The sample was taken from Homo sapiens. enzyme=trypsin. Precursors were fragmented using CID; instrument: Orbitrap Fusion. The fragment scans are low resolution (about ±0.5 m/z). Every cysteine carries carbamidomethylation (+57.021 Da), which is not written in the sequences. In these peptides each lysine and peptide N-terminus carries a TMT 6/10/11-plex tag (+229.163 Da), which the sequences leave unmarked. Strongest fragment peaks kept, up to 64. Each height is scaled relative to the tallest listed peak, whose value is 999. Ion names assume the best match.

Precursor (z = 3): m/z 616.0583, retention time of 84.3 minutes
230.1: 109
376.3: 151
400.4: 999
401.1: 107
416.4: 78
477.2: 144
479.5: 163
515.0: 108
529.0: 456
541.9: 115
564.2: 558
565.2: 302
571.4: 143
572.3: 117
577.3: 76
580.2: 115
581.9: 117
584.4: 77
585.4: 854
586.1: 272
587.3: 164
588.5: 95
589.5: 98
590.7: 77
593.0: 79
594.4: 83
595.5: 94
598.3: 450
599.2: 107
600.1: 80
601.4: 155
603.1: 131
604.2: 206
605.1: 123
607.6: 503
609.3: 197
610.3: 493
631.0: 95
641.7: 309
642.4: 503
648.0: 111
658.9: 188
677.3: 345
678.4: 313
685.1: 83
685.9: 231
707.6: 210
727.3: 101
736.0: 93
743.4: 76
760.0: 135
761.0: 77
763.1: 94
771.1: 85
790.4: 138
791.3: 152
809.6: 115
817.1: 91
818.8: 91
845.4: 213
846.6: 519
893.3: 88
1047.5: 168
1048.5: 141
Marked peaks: y1 at 376.3, b3^2 at 400.4, y2 at 477.2, b5^2 at 479.5, b6^2 at 529.0, y3 at 564.2, y9^2 at 581.9, b7^2 at 585.4, p-H2O^3 at 610.3, b8^2 at 642.4, y4 at 677.3, b10^2 at 736.0, y5 at 790.4, y8 at 1047.5, y8+i at 1048.5
Peptide candidates:
1. KPDGTVLLSTK (confident, 99%)
Mods: only the fixed ones; Intensity explained: 41%; Source protein: Tyrosine-protein kinase receptor Tie-1 (TIE1, P35590); Protein positions: 389-399; Taxon: Homo sapiens